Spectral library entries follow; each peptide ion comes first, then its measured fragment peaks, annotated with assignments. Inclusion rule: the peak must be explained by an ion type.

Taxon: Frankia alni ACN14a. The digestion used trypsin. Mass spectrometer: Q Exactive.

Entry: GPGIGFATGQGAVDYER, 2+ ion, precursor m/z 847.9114
peak 120.082 / 4 [immonium F]
peak 127.087 / 17 [a2]
peak 155.081 / 22 [b2]
peak 175.119 / 16 [y1]
peak 205.097 / 3 [internal GF]
peak 212.103 / 50 [b3]
peak 268.167 / 4 [internal PGI]
peak 276.134 / 3 [internal GFA]
peak 297.192 / 74 [a4]
peak 304.161 / 3 [y2]
peak 325.187 / 13 [b4]
peak 354.213 / 12 [a5]
peak 382.208 / 7 [b5]
peak 467.225 / 39 [y3]
peak 472.253 / 2 [internal PGIGF]
peak 501.282 / 14 [a6]
peak 511.267 / 11 [b6-H2O]
peak 529.278 / 7 [b6]
peak 572.323 / 6 [a7]
peak 582.252 / 9 [y4]
peak 600.319 / 5 [b7]
peak 681.321 / 7 [y5]
peak 683.349 / 4 [b8-H2O]
peak 701.360 / 3 [b8]
peak 752.359 / 6 [y6]
peak 809.378 / 31 [y7]
peak 819.407 / 5 [y16++]
peak 838.903 / 6 [prec-H2O++]
peak 920.413 / 4 [y8-NH3]
peak 937.438 / 9 [y8]
peak 994.460 / 49 [y9]
peak 1078.490 / 2 [y10-NH3]
peak 1095.507 / 56 [y10]
peak 1148.537 / 3 [y11-H2O]
peak 1166.545 / 58 [y11]
peak 1313.614 / 31 [y12]
peak 1352.624 / 6 [y13-H2O]
peak 1370.634 / 100 [y13]
peak 1483.708 / 2 [y14]
peak 1540.743 / 13 [y15]
Estimated confidence: 99%